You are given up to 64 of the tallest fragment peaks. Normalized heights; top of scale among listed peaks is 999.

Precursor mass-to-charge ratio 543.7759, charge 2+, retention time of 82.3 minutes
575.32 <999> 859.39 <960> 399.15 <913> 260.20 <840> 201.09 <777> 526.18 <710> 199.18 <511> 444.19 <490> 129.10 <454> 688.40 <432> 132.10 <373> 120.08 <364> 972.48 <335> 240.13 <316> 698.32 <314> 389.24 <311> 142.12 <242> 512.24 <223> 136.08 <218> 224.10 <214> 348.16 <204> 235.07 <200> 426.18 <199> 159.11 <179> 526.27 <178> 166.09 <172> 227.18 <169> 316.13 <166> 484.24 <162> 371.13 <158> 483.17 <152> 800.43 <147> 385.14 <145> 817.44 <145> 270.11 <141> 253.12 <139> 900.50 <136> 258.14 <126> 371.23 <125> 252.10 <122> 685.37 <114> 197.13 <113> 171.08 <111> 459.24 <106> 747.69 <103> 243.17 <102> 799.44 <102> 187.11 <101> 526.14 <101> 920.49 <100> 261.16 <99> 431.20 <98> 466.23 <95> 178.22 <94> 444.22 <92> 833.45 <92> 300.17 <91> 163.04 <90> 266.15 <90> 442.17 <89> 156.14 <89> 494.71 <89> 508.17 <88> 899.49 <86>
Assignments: 132.10 [y(1)] | 260.20 [y(2)] | 389.24 [y(3)] | 575.32 [y(4)] | 688.40 [y(5)] | 817.44 [y(6)] | 270.11 [b(3)] | 399.15 [b(4)] | 512.24 [b(5)] | 698.32 [b(6)] | 243.17 [y(2)-NH3] | 371.23 [y(3)-H2O] | 799.44 [y(6)-H2O] | 252.10 [b(3)-H2O] | 171.08 [a(2)] | 484.24 [a(5)]
Proposed sequence: (-17.03)-QSAEIWEKL
Confidence: 0.99
Not ruled out: none
PTMs: cyclisation to pyroglutamate on the N-terminus
Formula: C50H75N11O16
Monoisotopic mass: 1085.5393 Da
Error: -1.9 ppm
Intensity explained: 35%
Backbone bonds with an ion: 6 of 8
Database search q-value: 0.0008
Protein: Arginine/serine-rich coiled-coil protein 2 (RSRC2, Q7L4I2)
Protein's organism: Homo sapiens
Precursor neutral mass: 1085.537 Da
Order not fixed by the main ion series: Q1-A3

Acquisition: The sample derives from Homo sapiens. Sample conditions: extract: HLA-I bound peptides (immunoprecipitation). Digestion protocol: none (no protease). Spectra were recorded on Orbitrap Fusion Lumos using HCD fragmentation.